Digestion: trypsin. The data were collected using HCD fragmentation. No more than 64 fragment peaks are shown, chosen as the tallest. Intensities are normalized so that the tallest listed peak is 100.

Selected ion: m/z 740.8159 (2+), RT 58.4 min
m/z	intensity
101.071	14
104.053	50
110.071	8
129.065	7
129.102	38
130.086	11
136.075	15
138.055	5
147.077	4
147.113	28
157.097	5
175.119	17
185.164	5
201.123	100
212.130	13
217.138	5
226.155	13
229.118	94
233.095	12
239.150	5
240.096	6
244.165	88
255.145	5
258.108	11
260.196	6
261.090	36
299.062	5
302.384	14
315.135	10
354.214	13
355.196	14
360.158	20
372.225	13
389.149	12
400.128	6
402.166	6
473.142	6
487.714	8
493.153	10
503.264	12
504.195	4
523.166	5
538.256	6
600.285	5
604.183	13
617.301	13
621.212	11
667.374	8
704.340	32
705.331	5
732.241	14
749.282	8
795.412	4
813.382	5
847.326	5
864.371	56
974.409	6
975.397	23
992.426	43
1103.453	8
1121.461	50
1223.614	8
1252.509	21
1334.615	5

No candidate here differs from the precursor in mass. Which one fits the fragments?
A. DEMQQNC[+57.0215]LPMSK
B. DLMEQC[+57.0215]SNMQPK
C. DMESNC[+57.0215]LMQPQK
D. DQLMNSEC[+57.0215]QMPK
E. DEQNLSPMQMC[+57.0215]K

B fits best.

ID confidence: 99%
Peak assignments: 101.071 Imm-Q | 104.053 Imm-M | 129.102 y1-H2O | 130.086 y1-NH3 | 147.113 y1 | 201.123 a2 | 226.155 y2-H2O | 229.118 b2 | 233.095 internal ME-CO | 240.096 internal EQ-H2O | 244.165 y2 | 258.108 internal EQ | 261.090 internal ME | 354.214 y3-H2O | 355.196 y3-NH3 | 360.158 b3 | 372.225 y3 | 389.149 internal MEQ | 487.714 y8-H2O²⁺ | 493.153 internal C[+57.0215]SNM | 503.264 y4 | 600.285 y5-NH3 | 617.301 y5 | 704.340 y6 | 864.371 y7 | 974.409 y8-H2O | 975.397 y8-NH3 | 992.426 y8 | 1103.453 y9-H2O | 1121.461 y9 | 1252.509 y10